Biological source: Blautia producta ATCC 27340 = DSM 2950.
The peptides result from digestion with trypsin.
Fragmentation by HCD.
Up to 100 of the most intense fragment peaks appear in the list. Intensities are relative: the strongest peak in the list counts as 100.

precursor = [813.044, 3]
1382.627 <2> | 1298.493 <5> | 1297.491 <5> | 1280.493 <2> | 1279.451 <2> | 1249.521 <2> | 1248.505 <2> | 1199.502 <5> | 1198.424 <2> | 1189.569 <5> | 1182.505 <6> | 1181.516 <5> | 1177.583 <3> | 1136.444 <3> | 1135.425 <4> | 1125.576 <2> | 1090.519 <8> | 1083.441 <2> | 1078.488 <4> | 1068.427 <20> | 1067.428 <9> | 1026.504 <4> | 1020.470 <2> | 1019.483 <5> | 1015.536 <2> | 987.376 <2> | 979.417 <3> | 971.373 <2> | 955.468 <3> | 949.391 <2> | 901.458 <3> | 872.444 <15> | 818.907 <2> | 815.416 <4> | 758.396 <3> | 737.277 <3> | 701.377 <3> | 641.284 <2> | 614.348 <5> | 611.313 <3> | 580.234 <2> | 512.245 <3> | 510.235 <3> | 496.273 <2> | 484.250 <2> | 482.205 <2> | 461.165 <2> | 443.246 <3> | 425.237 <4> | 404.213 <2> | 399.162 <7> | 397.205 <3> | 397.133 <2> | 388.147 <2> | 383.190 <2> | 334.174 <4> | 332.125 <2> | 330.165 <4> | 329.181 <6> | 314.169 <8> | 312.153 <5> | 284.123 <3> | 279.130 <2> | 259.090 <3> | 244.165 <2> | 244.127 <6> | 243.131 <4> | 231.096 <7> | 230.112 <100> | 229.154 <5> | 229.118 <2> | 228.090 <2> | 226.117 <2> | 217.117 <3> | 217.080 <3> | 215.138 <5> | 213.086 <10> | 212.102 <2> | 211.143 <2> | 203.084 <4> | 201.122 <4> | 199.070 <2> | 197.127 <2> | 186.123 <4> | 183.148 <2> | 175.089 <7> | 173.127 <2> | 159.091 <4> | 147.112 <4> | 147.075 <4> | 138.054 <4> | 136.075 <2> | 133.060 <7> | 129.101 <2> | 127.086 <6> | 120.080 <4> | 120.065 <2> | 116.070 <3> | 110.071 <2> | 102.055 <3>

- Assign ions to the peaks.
  147.11 = y1, 404.21 = y4, 614.35 = y6, 701.38 = y7, 758.40 = y8, 815.42 = y9, 872.44 = y10, 1019.48 = y11, 510.24 = y11(2+), 1090.52 = y12, 1189.57 = y13, 203.08 = b2, 332.13 = b3, 461.17 = b4, 737.28 = b6, 1135.43 = b9, 1248.51 = b10, 129.10 = y1-18, 201.12 = y2-17, 1125.58 = y13-64, 175.09 = a2, 102.06 = immonium E, 120.08 = immonium F, 159.09 = immonium W

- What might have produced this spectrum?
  {"AMEEFEPDWIVAM[Oxidation]GGGSPIDAAK": 0.90}

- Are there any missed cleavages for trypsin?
  None were missed.

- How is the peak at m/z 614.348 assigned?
  You are looking at y6 at m/z 614.348, which corresponds to the last 6 residues (PIDAAK), charge 1+.